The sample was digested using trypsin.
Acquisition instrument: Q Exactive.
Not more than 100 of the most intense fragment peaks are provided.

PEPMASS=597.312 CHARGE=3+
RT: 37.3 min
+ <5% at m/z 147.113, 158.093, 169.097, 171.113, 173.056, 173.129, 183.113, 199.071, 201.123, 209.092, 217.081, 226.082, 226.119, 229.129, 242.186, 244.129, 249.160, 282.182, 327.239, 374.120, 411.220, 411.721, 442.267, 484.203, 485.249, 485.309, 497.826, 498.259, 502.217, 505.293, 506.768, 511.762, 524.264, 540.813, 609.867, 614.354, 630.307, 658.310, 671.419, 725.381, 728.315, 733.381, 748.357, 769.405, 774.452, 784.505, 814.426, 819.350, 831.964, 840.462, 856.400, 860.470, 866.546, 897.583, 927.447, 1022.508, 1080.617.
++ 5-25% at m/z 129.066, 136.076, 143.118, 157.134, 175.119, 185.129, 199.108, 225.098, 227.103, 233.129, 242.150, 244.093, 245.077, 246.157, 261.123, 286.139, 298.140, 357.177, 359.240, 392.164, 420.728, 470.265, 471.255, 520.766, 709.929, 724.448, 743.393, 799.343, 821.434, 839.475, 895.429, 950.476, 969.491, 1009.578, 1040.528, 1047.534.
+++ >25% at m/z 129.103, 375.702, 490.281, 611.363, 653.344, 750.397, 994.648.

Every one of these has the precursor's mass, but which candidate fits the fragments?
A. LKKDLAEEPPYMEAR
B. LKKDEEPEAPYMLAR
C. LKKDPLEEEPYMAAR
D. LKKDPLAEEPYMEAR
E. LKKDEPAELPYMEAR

Candidate B, LKKDEEPEAPYMLAR. How many b and y ions does each candidate match? 4 for A, 21 for B, 4 for C, 4 for D and 5 for E.

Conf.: high
Fragment ions: y_1 at 175.12 | y_2 at 246.16 | y_3 at 359.24 | y_4 at 490.28 | y_5 at 653.34 | y_6 at 750.40 | y_6++ at 375.70 | y_7 at 821.43 | y_7++ at 411.22 | y_8 at 950.48 | y_9 at 1047.53 | y_9++ at 524.26 | b_2 at 242.19 | b_4 at 485.31 | b_5 at 614.35 | b_6 at 743.39 | b_7++ at 420.73 | b_8 at 969.49 | b_8++ at 485.25 | b_9 at 1040.53 | b_9++ at 520.77 | y_1-NH3 at 158.09 | y_2-NH3 at 229.13 | b_6-H2O at 725.38 | b_7-H2O++ at 411.72 | b_9-H2O at 1022.51 | b_9-H2O++ at 511.76 | int. LA-CO at 157.13 | int. AP at 169.10 | int. LA at 185.13 | int. EP-CO at 199.11 | int. EP-H2O at 209.09 | int. DE-CO at 217.08 | int. EP at 227.10 | int. PY-CO at 233.13 | int. KD at 244.13 | int. DE at 245.08 | int. PY at 261.12 | int. PEA at 298.14 | int. DEE at 374.12 | int. PYM at 392.16 | int. KDEE at 502.22 | Imm-Y at 136.08